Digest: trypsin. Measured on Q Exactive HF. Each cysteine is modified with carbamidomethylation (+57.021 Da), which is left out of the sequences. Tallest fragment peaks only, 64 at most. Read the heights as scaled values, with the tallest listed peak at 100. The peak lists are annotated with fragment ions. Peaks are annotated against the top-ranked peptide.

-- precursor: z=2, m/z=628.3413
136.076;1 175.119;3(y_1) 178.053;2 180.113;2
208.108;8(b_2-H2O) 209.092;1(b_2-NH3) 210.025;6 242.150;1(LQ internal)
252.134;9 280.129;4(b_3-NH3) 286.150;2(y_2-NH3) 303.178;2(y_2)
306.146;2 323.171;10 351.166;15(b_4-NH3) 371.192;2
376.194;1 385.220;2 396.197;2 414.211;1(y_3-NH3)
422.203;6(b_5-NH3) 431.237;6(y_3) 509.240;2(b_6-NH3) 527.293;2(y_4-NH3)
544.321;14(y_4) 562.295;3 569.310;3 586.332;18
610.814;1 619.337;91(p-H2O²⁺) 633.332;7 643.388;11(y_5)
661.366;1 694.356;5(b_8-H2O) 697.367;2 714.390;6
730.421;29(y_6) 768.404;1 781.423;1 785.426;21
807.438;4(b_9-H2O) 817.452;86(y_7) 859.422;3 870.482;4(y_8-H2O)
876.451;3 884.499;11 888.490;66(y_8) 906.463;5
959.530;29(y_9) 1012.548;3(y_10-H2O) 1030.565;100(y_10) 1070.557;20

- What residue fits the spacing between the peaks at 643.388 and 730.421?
  It works out to 87.033, which fits serine (S) (residue mass 87.032).

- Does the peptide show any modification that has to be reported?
  No.

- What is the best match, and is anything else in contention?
  - QPAAASSVLQQR 99%